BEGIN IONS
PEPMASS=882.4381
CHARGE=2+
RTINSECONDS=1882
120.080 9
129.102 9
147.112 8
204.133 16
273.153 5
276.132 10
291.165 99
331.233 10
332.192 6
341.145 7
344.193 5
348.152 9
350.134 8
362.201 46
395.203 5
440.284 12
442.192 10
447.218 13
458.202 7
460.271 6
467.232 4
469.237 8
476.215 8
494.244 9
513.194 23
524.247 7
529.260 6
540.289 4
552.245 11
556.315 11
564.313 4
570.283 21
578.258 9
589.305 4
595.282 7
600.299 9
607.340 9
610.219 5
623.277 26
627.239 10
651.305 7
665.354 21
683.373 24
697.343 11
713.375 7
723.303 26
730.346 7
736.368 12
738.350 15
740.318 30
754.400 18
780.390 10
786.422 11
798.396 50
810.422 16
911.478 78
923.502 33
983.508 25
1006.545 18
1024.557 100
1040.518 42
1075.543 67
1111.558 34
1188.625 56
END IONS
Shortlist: {"TPAGDKLDLILNC[+47.9847]ASGK": "probable"}
Modified residues: trioxidation on C13 | Calculated mass: 1762.8771 Da | Share of listed intensity explained: 49% | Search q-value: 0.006 | Measured neutral mass: 1762.862 Da | Order taken from the database: T1-D5
Marked peaks: y1-H2O (129.102) | y1 (147.112) | y2 (204.133) | y3-H2O (273.153) | y3 (291.165) | PAGD internal (341.145) | y4-H2O (344.193) | y4 (362.201) | b5 (442.192) | PAGDK internal (469.237) | y5 (513.194) | b6 (570.283) | y6 (627.239) | b7-H2O (665.354) | b7 (683.373) | y7 (740.318) | b8-H2O (780.390) | b8 (798.396) | b9 (911.478) | b10-H2O (1006.545) | b10 (1024.557)

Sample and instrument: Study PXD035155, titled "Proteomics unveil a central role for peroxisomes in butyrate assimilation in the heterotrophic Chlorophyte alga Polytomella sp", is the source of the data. Organism of origin: Polytomella sp. SAG 198.80. Sample conditions: strain: SAG 198.80; material: cells; medium: HAP medium with acetate (1 gC/L); time: exponential growth phase. Proteolysis was carried out with trypsin. Instrument = Q Exactive HF.